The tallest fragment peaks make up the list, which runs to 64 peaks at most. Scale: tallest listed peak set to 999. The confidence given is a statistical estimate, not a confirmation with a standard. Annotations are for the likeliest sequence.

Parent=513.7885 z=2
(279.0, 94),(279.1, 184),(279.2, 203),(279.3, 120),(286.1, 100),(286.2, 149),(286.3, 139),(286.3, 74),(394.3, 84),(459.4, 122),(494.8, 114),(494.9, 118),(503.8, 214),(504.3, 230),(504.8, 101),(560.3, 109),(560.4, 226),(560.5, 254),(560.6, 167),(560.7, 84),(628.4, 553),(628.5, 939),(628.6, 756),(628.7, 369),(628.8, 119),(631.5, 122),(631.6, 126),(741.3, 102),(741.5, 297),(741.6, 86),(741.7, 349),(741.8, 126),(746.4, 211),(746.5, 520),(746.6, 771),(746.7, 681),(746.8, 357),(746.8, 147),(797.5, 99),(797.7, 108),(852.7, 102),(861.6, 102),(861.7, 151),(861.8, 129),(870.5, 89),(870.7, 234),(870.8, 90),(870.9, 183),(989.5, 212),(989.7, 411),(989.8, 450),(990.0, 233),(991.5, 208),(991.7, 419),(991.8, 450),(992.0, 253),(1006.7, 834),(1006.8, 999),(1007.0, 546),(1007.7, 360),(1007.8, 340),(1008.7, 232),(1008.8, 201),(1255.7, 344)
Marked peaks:
| m/z | ion |
|---|---|
| 628.5 | y(5) |
| 741.7 | y(6) |
| 870.7 | y(7) |
| 286.2 | b(3) |
| 852.7 | b(8) |
Plausible peptides: {"GVEIPNNKR": "uncertain"}
Measured neutral mass: 1025.562 Da

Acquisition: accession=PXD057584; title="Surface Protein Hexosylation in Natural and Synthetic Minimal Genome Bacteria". The study's record names Mycoplasmoides genitalium G37 and Mycoplasma mycoides subsp. capri str. GM12. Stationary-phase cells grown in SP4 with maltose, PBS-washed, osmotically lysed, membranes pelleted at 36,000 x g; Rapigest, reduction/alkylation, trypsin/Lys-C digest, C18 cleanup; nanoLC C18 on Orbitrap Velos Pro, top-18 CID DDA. Experimental condition: strain: JCVI-Syn3A; material: membrane-enriched cell fraction; genotype: synthetic minimal genome; medium: SP4 medium with 3 mg/mL maltose; time: stationary phase; extract: trypsin/Lys-C digest, C18 cleanup. Enzyme: trypsin. The instrument in this experiment was LTQ Orbitrap Velos Pro. Expect fragment mass errors of up to 0.5 m/z.